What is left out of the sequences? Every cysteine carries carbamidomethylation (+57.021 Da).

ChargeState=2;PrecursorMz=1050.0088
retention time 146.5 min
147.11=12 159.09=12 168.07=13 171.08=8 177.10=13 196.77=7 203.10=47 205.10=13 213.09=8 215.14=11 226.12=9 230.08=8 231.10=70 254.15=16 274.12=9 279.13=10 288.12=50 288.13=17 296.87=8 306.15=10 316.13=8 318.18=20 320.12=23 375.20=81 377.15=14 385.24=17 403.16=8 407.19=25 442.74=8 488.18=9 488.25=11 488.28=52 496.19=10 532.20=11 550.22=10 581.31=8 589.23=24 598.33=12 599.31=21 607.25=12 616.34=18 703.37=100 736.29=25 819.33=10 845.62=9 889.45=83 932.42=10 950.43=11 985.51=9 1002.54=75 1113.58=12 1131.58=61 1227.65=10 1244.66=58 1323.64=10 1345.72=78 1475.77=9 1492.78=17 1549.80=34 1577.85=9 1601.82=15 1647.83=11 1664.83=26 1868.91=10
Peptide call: TEGFDGFTLELWSQLGGNK
Match probability: 99%
Modified residues: none
Chemical formula: C95H139N23O31
Calculated monoisotopic mass: 2098.0007 Da
Precursor mass error: +1.1 ppm
Explained intensity: 79%
Backbone bonds with an ion: 16 of 18
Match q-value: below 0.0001
Protein match: Chitinase domain-containing protein 1 (chid1, A0A8C4EY49)
Residues: 179-197
Species: Dicentrarchus labrax
Neutral mass: 2098.003 Da
Residues whose order the peaks leave open: T1-E2, G17-N18
Matched peaks: 147.11 (y(1)) | 318.18 (y(3)) | 375.20 (y(4)) | 488.28 (y(5)) | 616.34 (y(6)) | 703.37 (y(7)) | 889.45 (y(8)) | 1002.54 (y(9)) | 1131.58 (y(10)) | 1244.66 (y(11)) | 1345.72 (y(12)) | 1492.78 (y(13)) | 1549.80 (y(14)) | 1664.83 (y(15)) | 1868.91 (y(17)) | 231.10 (b(2)) | 288.12 (b(3)) | 550.22 (b(5)) | 599.31 (y(6)-NH3) | 985.51 (y(9)-NH3) | 1113.58 (y(10)-H2O) | 213.09 (b(2)-H2O) | 532.20 (b(5)-H2O) | 589.23 (b(6)-H2O) | 736.29 (b(7)-H2O) | 950.43 (b(9)-H2O) | 203.10 (a(2)) | 177.10 (int. GF-CO) | 205.10 (int. GF) | 215.14 (int. TL) | 274.12 (int. WS) | 288.13 (int. GFT-H2O) | 306.15 (int. GFT) | 320.12 (int. GFD) | 377.15 (int. GFDG) | 159.09 (Imm-W)

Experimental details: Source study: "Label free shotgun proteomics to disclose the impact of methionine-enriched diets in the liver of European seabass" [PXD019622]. Biological source: Dicentrarchus labrax. Conditions of this sample: material: liver; time: 85 days of feeding. The digest was prepared with trypsin. Recorded on Q Exactive.